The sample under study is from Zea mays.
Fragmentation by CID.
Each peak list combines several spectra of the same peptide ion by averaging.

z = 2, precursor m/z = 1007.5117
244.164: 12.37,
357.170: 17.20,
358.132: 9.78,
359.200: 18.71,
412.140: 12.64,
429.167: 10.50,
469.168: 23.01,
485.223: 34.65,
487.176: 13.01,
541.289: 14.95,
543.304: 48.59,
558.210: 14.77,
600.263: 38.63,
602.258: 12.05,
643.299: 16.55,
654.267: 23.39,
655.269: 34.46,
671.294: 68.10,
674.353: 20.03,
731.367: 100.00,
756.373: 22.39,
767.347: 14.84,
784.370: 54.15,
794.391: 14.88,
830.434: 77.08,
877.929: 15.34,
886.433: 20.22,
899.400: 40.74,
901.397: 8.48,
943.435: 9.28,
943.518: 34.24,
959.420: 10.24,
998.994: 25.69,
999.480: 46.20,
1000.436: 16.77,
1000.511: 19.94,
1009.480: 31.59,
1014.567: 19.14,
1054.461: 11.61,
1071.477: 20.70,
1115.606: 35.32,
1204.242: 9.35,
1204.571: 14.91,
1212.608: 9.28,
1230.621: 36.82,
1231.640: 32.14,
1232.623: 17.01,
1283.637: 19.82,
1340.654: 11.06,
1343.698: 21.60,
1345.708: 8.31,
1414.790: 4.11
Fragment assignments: 244.164 is y2 +PK, 359.200 is y3 +D, 543.304 is y5 +LA, 674.353 is y6 +M, 731.367 is y7 +G, 830.434 is y8 +V, 943.518 is y9 +I, 1014.567 is y10 +A, 1115.606 is y11 +T, 1230.621 is y12 +D, 1343.698 is y13 +I, 1414.790 is y14 +A, 886.433 is y17^2+ +NQD, 357.170 is b3 +IEN, 485.223 is b4 +Q, 600.263 is b5 +D, 671.294 is b6 +A, 784.370 is b7 +I, 899.400 is b8 +D, 1000.436 is b9 +T, 1071.477 is b10 +A, 1283.637 is b12 +IV, 1340.654 is b13 +G, 1212.608 is y12-H2O, 756.373 is y15-H2O^2+, 877.929 is y17-NH3^2+, 654.267 is b6-NH3, 767.347 is b7-NH3, 1054.461 is b10-NH3, 643.299 is a6, 998.994 is prec-NH3^2+, 358.132 is internal NQD, 429.167 is internal NQDA, 487.176 is internal ENQD, 999.480 is prec-NH3^2+ 13C, 1231.640 is y12 13C, 1232.623 is y12 13C2
ID: IENQDAIDTAIVGMLADPK (confidence 0.99)
Molecular formula: C86H144N22O31S; Bond coverage: 15 of 18